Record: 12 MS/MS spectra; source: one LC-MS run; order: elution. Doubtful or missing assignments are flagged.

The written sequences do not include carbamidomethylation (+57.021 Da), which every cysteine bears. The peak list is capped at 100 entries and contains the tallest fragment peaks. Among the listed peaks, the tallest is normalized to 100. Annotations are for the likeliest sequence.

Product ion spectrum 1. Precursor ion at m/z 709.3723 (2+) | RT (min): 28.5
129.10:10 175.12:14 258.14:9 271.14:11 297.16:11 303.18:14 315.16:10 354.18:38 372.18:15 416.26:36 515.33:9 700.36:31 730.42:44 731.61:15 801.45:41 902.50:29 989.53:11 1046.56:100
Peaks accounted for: 175.12: y(1) | 303.18: y(2) | 416.26: y(3) | 515.33: y(4) | 730.42: y(6) | 801.45: y(7) | 902.50: y(8) | 989.53: y(9) | 1046.56: y(10) | 372.18: b(2) | 354.18: b(2)-H2O | 700.36: parent-H2O²⁺ | 297.16: int(SQV-H2O) | 315.16: int(SQV)
Candidates, best first: {"EK[GG]GSTASQVLQR": 0.99}
Mass error: -1.5 ppm; Intensity explained: 90%

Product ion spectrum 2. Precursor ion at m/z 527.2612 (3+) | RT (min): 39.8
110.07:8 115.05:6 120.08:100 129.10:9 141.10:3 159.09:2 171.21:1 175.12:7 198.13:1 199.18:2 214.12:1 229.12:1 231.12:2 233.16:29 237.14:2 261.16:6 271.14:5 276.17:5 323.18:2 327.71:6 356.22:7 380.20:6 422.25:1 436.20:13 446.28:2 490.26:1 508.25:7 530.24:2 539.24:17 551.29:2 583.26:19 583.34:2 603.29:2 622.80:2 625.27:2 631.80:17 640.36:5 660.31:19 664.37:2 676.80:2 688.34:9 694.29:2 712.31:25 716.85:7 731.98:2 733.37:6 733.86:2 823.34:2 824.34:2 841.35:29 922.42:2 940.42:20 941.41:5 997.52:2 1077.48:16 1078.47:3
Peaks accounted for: 175.12: y(1) | 276.17: y(2) | 436.20: y(3) | 583.26: y(4) | 712.31: y(5) | 841.35: y(6) | 940.42: y(7) | 1077.48: y(8) | 539.24: y(8)²⁺ | 660.31: y(9)²⁺ | 716.85: y(10)²⁺ | 261.16: b(2) | 640.36: b(4) | 997.52: b(7) | 694.29: y(5)-H2O | 823.34: y(6)-H2O | 530.24: y(8)-H2O²⁺ | 233.16: a(2) | 229.12: int(VE) | 237.14: int(HV) | 380.20: int(K[GG]H) | 110.07: Imm-H | 120.08: Imm-F | 824.34: y(6)-H2O M+1
Candidates, best first: {"FLK[GG]HVEEFCTR": 0.99}
Mass error: +0.3 ppm; Intensity explained: 74%

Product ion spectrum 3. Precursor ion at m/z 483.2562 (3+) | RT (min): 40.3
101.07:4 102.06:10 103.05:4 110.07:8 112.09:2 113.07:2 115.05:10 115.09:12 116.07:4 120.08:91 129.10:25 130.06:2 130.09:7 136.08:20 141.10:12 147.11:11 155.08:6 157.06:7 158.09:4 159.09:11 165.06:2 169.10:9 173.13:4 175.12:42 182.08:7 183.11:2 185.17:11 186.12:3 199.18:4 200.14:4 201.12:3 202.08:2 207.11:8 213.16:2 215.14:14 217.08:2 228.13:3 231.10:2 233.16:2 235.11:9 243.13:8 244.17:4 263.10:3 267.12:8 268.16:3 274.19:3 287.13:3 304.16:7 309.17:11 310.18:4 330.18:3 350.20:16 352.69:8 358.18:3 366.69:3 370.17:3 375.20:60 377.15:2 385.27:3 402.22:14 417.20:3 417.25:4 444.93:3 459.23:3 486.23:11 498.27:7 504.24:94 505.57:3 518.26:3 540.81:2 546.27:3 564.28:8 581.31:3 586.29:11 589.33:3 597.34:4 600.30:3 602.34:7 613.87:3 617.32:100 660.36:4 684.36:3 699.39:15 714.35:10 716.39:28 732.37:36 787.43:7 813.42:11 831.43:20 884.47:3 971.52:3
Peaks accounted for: 175.12: y(1) | 304.16: y(2) | 375.20: y(3) | 504.24: y(4) | 617.32: y(5) | 309.17: y(5)²⁺ | 716.39: y(6) | 787.43: y(7) | 884.47: y(8) | 971.52: y(9) | 235.11: b(2) | 564.28: b(4) | 732.37: b(6) | 366.69: b(6)²⁺ | 831.43: b(7) | 158.09: y(1)-NH3 | 287.13: y(2)-NH3 | 486.23: y(4)-H2O | 600.30: y(5)-NH3 | 459.23: b(3)-H2O | 546.27: b(4)-H2O | 714.35: b(6)-H2O | 813.42: b(7)-H2O | 207.11: a(2) | 141.10: int(PA-CO) | 169.10: int(PA) | 185.17: int(VL-CO) | 213.16: int(VL) | 215.14: int(LE-CO) | 243.13: int(LE) | 268.16: int(PAV) | 330.18: int(SK[GG]) | 498.27: int(K[GG]SPA) | 102.06: Imm-E | 112.09: Imm-R-NH3 | 120.08: Imm-F
Candidates, best first: {"FSK[GG]SPAVLEAER": 0.99}
Mass error: +0.1 ppm; Intensity explained: 68%

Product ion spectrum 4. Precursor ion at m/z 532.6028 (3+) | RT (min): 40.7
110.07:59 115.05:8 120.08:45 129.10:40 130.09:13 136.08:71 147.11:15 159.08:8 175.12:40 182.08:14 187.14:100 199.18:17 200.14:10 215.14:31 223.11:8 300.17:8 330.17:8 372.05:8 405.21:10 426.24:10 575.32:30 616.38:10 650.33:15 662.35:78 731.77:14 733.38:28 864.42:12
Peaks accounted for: 175.12: y(1) | 405.21: y(3) | 575.32: y(5) | 662.35: y(6) | 733.38: y(7) | 864.42: y(8) | 215.14: b(2) | 187.14: a(2) | 159.08: int(AS)
Candidates, best first: {"TLQK[GG]M[Oxidation]MASGLTER": 0.90, "TLQK[GG]MM[Oxidation]ASGLTER": 0.05}
Positional isomers that this scan does not fully resolve.
Mass error: +3.7 ppm; Intensity explained: 48%

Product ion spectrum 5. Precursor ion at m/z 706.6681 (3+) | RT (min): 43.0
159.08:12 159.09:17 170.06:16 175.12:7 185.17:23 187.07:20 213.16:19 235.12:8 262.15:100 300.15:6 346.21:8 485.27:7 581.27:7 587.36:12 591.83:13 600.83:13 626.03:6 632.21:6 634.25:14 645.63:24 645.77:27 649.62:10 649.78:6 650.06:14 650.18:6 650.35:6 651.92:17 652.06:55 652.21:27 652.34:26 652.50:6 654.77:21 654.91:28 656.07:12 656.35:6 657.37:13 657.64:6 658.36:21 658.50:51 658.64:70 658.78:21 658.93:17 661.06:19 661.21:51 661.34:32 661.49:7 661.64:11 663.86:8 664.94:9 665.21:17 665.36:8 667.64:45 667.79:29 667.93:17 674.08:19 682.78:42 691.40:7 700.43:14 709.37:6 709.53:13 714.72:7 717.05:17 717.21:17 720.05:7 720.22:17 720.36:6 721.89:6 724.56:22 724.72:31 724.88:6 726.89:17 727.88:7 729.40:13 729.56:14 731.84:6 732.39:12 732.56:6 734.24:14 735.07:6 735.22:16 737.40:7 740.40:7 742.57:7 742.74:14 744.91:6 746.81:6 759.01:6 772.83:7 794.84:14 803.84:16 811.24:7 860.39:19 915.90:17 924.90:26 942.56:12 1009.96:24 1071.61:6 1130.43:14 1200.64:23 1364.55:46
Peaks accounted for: 175.12: y(1) | 1130.43: y(9) | 634.25: y(10)²⁺ | 1364.55: y(11) | 682.78: y(11)²⁺ | 803.84: y(12)²⁺ | 860.39: y(13)²⁺ | 924.90: y(14)²⁺ | 1009.96: y(16)²⁺ | 794.84: y(12)-H2O²⁺ | 915.90: y(14)-H2O²⁺
Candidates, best first: {"VGLELK[GG]PHSSAECNFCR": 0.90}
Mass error: +2.0 ppm; Intensity explained: 14%

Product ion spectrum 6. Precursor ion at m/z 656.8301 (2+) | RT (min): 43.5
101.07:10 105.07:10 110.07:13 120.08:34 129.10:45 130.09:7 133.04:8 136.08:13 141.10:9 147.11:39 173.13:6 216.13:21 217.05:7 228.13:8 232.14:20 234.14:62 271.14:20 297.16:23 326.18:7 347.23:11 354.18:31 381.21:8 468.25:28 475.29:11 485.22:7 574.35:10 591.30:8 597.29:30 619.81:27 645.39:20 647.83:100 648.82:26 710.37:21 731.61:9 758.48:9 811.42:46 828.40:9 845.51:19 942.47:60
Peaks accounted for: 147.11: y(1) | 234.14: y(2) | 381.21: y(3) | 468.25: y(4) | 597.29: y(5) | 710.37: y(6) | 811.42: y(7) | 942.47: y(8) | 129.10: y(1)-H2O | 130.09: y(1)-NH3 | 216.13: y(2)-H2O | 354.18: b(2)-NH3 | 485.22: b(3)-NH3 | 828.40: b(6)-NH3 | 101.07: a(1) | 647.83: parent-H2O²⁺ | 120.08: Imm-F
Candidates, best first: {"QK[GG]MTLESFSK": 0.99}
Mass error: -2.8 ppm; Intensity explained: 66%

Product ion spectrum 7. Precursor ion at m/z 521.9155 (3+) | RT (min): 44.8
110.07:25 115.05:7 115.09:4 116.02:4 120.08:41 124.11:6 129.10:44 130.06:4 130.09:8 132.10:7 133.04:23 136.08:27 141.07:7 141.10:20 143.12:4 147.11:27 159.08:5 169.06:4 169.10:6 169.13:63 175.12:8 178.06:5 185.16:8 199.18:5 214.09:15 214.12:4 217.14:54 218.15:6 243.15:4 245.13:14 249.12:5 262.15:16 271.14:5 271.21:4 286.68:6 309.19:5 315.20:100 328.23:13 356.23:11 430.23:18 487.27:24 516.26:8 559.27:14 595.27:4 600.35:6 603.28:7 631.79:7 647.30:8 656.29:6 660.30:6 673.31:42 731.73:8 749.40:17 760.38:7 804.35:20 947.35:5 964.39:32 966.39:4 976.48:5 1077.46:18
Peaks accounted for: 147.11: y(1) | 218.15: y(2) | 315.20: y(3) | 430.23: y(4) | 559.27: y(5) | 673.31: y(6) | 804.35: y(7) | 964.39: y(8) | 1077.46: y(9) | 660.30: y(10)²⁺ | 245.13: b(2) | 487.27: b(3) | 600.35: b(4) | 760.38: b(5) | 129.10: y(1)-H2O | 130.09: y(1)-NH3 | 656.29: y(6)-NH3 | 947.35: y(8)-NH3 | 217.14: a(2) | 141.10: int(PA-CO) | 169.10: int(PA) | 328.23: int(K[GG]I-CO) | 356.23: int(K[GG]I) | 516.26: int(K[GG]IC) | 647.30: int(MK[GG]IC) | 133.04: Imm-C(cam)
Candidates, best first: {"LMK[GG]ICMNEDPAK": 0.99}
Mass error: -0.5 ppm; Intensity explained: 61%

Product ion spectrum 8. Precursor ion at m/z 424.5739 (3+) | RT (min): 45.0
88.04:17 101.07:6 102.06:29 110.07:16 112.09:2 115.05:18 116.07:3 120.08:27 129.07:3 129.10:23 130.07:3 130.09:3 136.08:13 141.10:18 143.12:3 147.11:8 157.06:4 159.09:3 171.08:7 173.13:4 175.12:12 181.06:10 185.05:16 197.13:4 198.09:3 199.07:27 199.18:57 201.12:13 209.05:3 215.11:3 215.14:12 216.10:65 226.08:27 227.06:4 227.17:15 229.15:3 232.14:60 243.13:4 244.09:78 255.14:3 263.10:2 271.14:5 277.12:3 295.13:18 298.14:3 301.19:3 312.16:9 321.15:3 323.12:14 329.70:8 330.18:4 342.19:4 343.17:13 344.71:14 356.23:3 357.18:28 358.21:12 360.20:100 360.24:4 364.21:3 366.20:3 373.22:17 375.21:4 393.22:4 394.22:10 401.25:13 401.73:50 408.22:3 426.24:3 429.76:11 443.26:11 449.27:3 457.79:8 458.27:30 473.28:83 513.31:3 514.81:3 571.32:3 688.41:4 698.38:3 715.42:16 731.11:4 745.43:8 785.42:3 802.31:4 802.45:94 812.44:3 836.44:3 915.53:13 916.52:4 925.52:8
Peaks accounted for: 175.12: y(1) | 232.14: y(2) | 360.20: y(3) | 473.28: y(4) | 715.42: y(5) | 358.21: y(5)²⁺ | 802.45: y(6) | 401.73: y(6)²⁺ | 915.53: y(7) | 458.27: y(7)²⁺ | 514.81: y(8)²⁺ | 244.09: b(2) | 357.18: b(3) | 215.11: y(2)-NH3 | 342.19: y(3)-H2O | 343.17: y(3)-NH3 | 785.42: y(6)-NH3 | 449.27: y(7)-H2O²⁺ | 226.08: b(2)-H2O | 227.06: b(2)-NH3 | 216.10: a(2) | 173.13: int(IS-CO) | 199.18: int(II-CO) | 201.12: int(IS) | 215.14: int(EI-CO) | 227.17: int(II) | 243.13: int(EI) | 330.18: int(SK[GG]) | 356.23: int(K[GG]L) | 443.26: int(ISK[GG]) | 571.32: int(SK[GG]LQ) | 101.07: Imm-Q | 102.06: Imm-E | 112.09: Imm-R-NH3
Candidates, best first: {"NEIISK[GG]LQGR": 0.99}
Mass error: +0.4 ppm; Intensity explained: 66%

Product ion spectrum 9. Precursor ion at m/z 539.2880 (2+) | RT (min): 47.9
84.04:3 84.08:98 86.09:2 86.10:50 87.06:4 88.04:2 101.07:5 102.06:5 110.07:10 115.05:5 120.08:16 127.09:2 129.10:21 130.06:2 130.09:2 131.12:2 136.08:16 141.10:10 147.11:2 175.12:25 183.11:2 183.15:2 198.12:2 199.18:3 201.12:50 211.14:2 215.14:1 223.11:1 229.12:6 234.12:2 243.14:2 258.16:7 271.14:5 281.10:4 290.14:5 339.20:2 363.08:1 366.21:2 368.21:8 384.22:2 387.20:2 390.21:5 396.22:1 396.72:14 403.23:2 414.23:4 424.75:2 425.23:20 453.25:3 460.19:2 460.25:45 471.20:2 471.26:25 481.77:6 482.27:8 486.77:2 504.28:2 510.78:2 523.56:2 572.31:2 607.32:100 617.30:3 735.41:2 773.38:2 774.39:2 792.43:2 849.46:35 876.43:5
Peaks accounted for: 175.12: y(1) | 290.14: y(2) | 403.23: y(3) | 460.25: y(4) | 607.32: y(5) | 849.46: y(6) | 425.23: y(6)²⁺ | 481.77: y(7)²⁺ | 229.12: b(2) | 471.26: b(3) | 453.25: b(3)-H2O | 88.04: a(1) | 201.12: a(2) | 390.21: int(K[GG]F) | 86.10: Imm-L/I | 120.08: Imm-F
Candidates, best first: {"DLK[GG]FGIDR": 0.99}
Mass error: -0.0 ppm; Intensity explained: 57%

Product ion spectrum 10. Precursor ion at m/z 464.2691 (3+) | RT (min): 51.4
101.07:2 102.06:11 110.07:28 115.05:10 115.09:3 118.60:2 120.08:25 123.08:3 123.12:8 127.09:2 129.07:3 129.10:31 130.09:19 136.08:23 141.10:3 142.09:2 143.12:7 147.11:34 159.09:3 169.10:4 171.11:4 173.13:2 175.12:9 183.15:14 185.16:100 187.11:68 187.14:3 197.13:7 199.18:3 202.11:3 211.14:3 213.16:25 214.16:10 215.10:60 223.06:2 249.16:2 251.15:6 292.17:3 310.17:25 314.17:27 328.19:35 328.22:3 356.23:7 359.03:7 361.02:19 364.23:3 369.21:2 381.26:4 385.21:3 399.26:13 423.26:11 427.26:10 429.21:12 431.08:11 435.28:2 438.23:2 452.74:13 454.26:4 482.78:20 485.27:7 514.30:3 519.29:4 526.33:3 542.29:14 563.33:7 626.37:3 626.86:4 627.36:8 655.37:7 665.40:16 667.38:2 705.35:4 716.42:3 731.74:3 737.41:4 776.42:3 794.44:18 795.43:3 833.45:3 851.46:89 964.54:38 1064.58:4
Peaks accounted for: 147.11: y(1) | 310.17: y(2) | 423.26: y(3) | 665.40: y(4) | 794.44: y(5) | 851.46: y(6) | 964.54: y(7) | 482.78: y(7)²⁺ | 213.16: b(2) | 328.19: b(3) | 427.26: b(4) | 129.10: y(1)-H2O | 130.09: y(1)-NH3 | 292.17: y(2)-H2O | 776.42: y(5)-H2O | 833.45: y(6)-H2O | 185.16: a(2) | 399.26: a(4) | 143.12: int(IG-CO) | 171.11: int(IG) | 187.11: int(VD-CO) | 215.10: int(VD) | 314.17: int(VDV) | 356.23: int(K[GG]I) | 385.21: int(DVIG) | 429.21: int(GEK[GG]) | 485.27: int(EK[GG]I) | 519.29: int(K[GG]IY) | 542.29: int(IGEK[GG]) | 102.06: Imm-E | 136.08: Imm-Y
Candidates, best first: {"IVDVIGEK[GG]IYK": 0.99}
Mass error: -0.9 ppm; Intensity explained: 72%

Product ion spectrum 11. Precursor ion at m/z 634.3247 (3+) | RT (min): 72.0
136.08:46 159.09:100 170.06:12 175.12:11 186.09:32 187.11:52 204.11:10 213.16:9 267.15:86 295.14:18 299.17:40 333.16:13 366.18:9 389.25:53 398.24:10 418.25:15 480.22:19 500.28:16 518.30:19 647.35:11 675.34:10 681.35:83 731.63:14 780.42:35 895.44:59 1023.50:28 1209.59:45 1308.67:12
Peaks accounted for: 389.25: y(2) | 518.30: y(3) | 681.35: y(4) | 780.42: y(5) | 895.44: y(6) | 1023.50: y(7) | 1209.59: y(8) | 1308.67: y(9) | 295.14: b(2) | 366.18: b(3) | 480.22: b(4) | 500.28: y(3)-H2O | 675.34: b(6)-NH3 | 267.15: a(2) | 186.09: int(AN) | 213.16: int(IV) | 299.17: int(ANI) | 333.16: int(FAN) | 398.24: int(ANIV) | 136.08: Imm-Y | 159.09: Imm-W
Candidates, best first: {"FFANIVWQDVYEK[GG]K": 0.98}
Mass error: +0.2 ppm; Intensity explained: 86%

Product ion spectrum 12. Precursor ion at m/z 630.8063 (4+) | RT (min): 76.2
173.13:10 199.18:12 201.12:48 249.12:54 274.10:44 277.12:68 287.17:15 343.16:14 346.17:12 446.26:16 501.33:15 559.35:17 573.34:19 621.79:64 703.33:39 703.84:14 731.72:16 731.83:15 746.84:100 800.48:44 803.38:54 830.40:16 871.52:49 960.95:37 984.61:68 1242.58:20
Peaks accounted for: 1242.58: y(10) | 621.79: y(10)²⁺ | 703.33: y(11)²⁺ | 746.84: y(12)²⁺ | 803.38: y(13)²⁺ | 960.95: y(16)²⁺ | 274.10: b(3) | 173.13: int(SI-CO) | 201.12: int(SI) | 343.16: int(DLN)
Candidates, best first: {"SADLNVDSIISYWK[GG]DHGAASEK": 0.65, "SADLNVDSIISYWKDHGAASEK[GG]": 0.20}
Positional isomers that this scan does not fully resolve.

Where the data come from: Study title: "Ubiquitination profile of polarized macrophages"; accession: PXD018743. The biological source of the sample is Mus musculus. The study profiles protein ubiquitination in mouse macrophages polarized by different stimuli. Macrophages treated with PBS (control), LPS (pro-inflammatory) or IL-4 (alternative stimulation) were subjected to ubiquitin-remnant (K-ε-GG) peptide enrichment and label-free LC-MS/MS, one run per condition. Sample conditions: material: macrophages; treatment: interleukin-4; extract: K-ε-GG ubiquitin remnant peptide enrichment. The digesting enzyme was trypsin. These are HCD spectra acquired on Q Exactive.